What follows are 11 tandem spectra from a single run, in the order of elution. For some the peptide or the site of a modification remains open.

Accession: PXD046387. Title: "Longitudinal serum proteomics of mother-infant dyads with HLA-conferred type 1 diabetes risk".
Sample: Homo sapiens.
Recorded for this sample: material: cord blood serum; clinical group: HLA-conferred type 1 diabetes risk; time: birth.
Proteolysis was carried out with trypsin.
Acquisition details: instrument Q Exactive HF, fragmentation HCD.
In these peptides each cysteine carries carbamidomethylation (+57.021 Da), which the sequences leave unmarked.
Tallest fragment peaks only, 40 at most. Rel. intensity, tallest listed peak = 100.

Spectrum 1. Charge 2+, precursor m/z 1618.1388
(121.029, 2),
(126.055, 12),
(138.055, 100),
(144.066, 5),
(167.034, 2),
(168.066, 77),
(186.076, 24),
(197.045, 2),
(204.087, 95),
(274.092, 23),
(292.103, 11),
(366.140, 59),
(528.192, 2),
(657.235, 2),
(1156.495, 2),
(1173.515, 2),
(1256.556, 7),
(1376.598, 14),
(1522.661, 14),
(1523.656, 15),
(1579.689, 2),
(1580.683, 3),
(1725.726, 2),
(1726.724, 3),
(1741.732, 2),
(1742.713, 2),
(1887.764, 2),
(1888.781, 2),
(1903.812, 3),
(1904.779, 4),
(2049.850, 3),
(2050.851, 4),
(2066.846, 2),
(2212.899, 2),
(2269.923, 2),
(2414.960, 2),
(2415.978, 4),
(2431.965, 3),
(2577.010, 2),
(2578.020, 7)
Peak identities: no ion series assigned
Match: unassigned

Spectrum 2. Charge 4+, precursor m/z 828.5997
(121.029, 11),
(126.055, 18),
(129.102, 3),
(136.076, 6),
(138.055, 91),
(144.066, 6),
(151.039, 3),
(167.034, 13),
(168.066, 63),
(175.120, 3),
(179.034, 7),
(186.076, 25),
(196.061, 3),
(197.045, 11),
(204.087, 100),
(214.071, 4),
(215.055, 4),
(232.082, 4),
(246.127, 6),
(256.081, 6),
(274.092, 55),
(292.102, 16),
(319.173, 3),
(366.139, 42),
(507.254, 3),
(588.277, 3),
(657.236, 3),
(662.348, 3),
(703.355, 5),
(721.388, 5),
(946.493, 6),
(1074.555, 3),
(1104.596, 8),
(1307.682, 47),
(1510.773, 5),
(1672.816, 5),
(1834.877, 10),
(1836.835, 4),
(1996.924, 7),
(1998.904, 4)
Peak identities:
- 175.120: y1
- 507.254: y5
- 721.388: y7
- 138.055: HexNAc fragment oxonium
- 144.066: HexNAc fragment oxonium
- 168.066: HexNAc-2H2O oxonium
- 186.076: HexNAc-H2O oxonium
- 204.087: HexNAc oxonium
- 274.092: NeuAc-H2O oxonium
- 292.102: NeuAc oxonium
- 366.139: HexHexNAc oxonium
- 657.236: HexHexNAcNeuAc oxonium
- 1104.596: Y0
- 1307.682: Y1
- 1510.773: Y2
- 1672.816: Y3
- 1834.877: Y4
- 1996.924: Y5
Match: GLN(+2204.77)VTLSSTGR picked at isotope +2
Confidence: 90%
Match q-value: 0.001; Residues the ladder does not order: G1-V4, T5-L6, S7-G10

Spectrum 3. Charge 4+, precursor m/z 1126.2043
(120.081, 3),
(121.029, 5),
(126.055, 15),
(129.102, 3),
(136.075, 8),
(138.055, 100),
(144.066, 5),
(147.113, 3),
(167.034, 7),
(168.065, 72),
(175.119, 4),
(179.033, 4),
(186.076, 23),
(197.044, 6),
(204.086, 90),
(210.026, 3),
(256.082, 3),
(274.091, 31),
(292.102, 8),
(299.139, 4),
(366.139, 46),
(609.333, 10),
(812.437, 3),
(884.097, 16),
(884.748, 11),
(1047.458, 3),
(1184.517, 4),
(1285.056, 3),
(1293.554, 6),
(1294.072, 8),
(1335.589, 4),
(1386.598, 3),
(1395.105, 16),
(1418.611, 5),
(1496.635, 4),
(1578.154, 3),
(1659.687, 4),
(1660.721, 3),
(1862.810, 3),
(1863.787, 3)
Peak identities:
- 175.119: y1
- 609.333: y5
- 1047.458: y8
- 1184.517: y9
- 1418.611: y11
- 1660.721: y13
- 1862.810: y15
- 138.055: HexNAc fragment oxonium
- 144.066: HexNAc fragment oxonium
- 168.065: HexNAc-2H2O oxonium
- 186.076: HexNAc-H2O oxonium
- 204.086: HexNAc oxonium
- 274.091: NeuAc-H2O oxonium
- 292.102: NeuAc oxonium
- 366.139: HexHexNAc oxonium
- 1293.554: Y0(2+)
- 1395.105: Y1(2+)
- 1496.635: Y2(2+)
- 120.081: Imm-F
- 136.075: Imm-Y
Match: SPYYN(+1913.68)VSDEISFHCYDGYTLR picked at isotope +2
Confidence: 90%
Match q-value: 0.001; Protein match: Complement factor B (CFB, P00751); Residues the ladder does not order: S1-V6, S7-D8, E9-I10, S11-F12, C14-D16, G17-L20

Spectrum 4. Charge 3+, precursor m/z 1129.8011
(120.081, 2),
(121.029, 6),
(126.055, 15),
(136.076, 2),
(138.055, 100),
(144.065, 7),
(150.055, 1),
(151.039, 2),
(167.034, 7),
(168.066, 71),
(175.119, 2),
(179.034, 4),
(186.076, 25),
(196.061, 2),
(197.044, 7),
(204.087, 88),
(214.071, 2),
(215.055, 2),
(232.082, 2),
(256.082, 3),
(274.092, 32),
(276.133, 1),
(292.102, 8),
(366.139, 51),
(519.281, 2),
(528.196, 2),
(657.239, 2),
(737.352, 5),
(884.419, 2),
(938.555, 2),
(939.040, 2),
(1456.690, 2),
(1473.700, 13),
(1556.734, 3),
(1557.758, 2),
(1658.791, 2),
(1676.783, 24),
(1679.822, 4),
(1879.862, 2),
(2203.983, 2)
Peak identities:
- 519.281: y5
- 884.419: y8
- 276.133: b3
- 737.352: b7
- 138.055: HexNAc fragment oxonium
- 144.065: HexNAc fragment oxonium
- 168.066: HexNAc-2H2O oxonium
- 186.076: HexNAc-H2O oxonium
- 204.087: HexNAc oxonium
- 274.092: NeuAc-H2O oxonium
- 292.102: NeuAc oxonium
- 366.139: HexHexNAc oxonium
- 528.196: Hex2HexNAc oxonium
- 657.239: HexHexNAcNeuAc oxonium
- 1473.700: Y0
- 1676.783: Y1
- 1879.862: Y2
- 2203.983: Y4
- 120.081: Imm-F
Match: GAFISN(+1913.68)FSMTVDGK
Confidence: 90%
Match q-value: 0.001; Protein match: Inter-alpha-trypsin inhibitor heavy chain H2 (ITIH2, P19823); Residues the ladder does not order: G1-F3, I4-N6, S8-M9, T10-K14

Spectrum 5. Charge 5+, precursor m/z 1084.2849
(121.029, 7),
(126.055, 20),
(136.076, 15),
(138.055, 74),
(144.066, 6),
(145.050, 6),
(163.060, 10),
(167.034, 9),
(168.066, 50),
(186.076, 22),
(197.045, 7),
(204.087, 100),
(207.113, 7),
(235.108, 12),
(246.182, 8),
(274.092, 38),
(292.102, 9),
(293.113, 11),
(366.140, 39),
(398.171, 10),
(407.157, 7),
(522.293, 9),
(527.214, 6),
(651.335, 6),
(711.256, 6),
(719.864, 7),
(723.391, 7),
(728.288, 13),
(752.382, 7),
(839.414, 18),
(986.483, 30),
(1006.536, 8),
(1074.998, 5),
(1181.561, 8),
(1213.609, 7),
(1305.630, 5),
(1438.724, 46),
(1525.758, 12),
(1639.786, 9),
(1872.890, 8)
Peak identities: no ion series assigned
Match: unidentified

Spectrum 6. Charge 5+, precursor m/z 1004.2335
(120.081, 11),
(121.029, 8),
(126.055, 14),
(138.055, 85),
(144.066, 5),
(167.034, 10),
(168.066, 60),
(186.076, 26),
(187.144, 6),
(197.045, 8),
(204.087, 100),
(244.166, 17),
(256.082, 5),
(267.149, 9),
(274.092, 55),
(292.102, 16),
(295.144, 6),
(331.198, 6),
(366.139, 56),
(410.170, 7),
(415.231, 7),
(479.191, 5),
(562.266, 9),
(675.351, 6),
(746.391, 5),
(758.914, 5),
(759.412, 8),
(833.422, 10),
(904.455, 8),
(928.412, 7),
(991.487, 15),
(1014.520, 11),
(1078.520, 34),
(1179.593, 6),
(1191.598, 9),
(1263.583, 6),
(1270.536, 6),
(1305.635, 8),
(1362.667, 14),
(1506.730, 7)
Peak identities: no ion series assigned
Match: none found

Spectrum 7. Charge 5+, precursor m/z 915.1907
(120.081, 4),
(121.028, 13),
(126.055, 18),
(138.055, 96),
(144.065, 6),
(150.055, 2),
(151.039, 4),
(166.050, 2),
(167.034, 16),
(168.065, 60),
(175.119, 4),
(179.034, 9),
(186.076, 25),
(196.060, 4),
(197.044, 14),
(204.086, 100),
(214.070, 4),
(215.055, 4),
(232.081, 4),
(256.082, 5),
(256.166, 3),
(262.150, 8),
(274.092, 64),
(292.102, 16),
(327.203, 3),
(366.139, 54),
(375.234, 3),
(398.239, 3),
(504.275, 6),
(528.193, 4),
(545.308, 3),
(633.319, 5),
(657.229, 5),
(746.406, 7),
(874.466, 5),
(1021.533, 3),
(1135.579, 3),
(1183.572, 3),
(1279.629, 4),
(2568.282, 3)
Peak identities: no ion series assigned
Match: unassigned

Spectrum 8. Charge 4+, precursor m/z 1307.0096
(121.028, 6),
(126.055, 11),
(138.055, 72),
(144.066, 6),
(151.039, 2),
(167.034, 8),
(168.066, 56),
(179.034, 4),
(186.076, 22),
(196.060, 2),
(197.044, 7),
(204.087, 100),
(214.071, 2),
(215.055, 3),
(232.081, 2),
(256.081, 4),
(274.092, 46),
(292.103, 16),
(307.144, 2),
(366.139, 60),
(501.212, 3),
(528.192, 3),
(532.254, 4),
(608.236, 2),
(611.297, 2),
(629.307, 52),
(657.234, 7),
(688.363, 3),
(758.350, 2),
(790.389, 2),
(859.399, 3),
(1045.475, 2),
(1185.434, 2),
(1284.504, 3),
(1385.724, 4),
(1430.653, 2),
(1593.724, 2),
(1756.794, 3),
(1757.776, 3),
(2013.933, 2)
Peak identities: no ion series assigned
Match: no confident match

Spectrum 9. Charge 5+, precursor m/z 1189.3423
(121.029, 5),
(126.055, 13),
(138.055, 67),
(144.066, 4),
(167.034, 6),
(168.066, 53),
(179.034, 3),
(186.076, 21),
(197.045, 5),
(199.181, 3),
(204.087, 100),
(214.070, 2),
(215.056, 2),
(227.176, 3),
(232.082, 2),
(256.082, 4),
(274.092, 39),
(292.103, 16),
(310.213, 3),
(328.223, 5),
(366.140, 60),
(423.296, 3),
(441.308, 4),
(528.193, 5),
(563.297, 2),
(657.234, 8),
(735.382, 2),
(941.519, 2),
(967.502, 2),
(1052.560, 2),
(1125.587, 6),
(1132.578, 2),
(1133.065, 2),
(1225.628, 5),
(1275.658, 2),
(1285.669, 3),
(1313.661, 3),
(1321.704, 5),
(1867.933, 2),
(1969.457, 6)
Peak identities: no ion series assigned
Match: no reliable match

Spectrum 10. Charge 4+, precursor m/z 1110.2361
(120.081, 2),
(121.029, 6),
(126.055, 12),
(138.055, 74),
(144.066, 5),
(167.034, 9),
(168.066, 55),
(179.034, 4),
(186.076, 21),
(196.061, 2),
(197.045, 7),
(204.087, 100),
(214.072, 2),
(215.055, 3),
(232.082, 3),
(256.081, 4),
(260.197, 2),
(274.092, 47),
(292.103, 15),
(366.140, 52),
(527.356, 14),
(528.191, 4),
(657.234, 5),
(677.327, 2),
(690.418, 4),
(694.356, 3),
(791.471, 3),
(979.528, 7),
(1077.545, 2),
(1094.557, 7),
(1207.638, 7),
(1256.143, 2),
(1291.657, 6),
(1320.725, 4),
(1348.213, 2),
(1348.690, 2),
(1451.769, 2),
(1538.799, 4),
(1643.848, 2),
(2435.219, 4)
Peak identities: no ion series assigned
Match: not identified

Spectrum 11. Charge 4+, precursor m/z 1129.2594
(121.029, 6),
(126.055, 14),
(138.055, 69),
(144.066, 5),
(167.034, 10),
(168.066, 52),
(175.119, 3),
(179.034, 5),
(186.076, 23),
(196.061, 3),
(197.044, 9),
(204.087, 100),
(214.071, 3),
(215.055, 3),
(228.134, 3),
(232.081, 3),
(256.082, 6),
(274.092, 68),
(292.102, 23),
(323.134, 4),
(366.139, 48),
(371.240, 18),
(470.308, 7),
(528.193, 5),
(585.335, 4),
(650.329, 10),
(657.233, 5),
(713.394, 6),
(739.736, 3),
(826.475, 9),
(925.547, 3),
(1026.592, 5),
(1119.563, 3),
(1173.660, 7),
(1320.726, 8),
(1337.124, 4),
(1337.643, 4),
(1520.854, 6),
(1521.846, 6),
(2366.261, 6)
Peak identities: no ion series assigned
Match: unassigned